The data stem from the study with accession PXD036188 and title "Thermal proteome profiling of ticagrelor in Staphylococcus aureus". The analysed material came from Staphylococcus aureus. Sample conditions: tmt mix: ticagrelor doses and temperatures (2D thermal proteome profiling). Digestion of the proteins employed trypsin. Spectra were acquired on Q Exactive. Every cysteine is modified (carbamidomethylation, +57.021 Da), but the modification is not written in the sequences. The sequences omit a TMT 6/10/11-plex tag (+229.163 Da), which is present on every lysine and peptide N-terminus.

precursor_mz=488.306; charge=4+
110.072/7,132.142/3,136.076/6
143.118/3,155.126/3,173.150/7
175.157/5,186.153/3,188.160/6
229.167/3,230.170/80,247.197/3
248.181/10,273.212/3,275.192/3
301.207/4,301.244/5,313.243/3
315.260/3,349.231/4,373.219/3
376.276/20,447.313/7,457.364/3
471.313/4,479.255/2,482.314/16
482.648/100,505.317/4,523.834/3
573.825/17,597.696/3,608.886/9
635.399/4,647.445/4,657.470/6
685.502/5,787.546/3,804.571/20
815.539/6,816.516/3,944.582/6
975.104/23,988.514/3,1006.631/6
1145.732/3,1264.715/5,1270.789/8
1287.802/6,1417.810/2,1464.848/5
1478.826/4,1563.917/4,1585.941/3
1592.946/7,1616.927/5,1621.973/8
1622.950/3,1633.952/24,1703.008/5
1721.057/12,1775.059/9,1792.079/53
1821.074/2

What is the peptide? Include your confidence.
VKEESDKAK
Assignment confidence: 99%

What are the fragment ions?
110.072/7 [?],132.142/3 [?],136.076/6 [?]
143.118/3 [?],155.126/3 [?],173.150/7 [?]
175.157/5 [?],186.153/3 [?],188.160/6 [?]
229.167/3 [?],230.170/80 [intact tag],247.197/3 [?]
248.181/10 [?],273.212/3 [?],275.192/3 [?]
301.207/4 [?],301.244/5 [a1],313.243/3 [?]
315.260/3 [?],349.231/4 [?],373.219/3 [?]
376.276/20 [y1],447.313/7 [y2],457.364/3 [?]
471.313/4 [?],479.255/2 [?],482.314/16 [?]
482.648/100 [?],505.317/4 [?],523.834/3 [?]
573.825/17 [b6(2+)],597.696/3 [?],608.886/9 [?]
635.399/4 [?],647.445/4 [?],657.470/6 [?]
685.502/5 [?],787.546/3 [a3],804.571/20 [y3]
815.539/6 [b3],816.516/3 [?],944.582/6 [b4]
975.104/23 [?],988.514/3 [?],1006.631/6 [y5]
1145.732/3 [?],1264.715/5 [y7],1270.789/8 [?]
1287.802/6 [?],1417.810/2 [?],1464.848/5 [?]
1478.826/4 [?],1563.917/4 [?],1585.941/3 [?]
1592.946/7 [?],1616.927/5 [?],1621.973/8 [y8]
1622.950/3 [?],1633.952/24 [?],1703.008/5 [?]
1721.057/12 [?],1775.059/9 [?],1792.079/53 [?]
1821.074/2 [?]

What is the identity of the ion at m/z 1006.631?
m/z 1006.631 is due to y5, that is, the last 5 residues (SDKAK), charge 1+.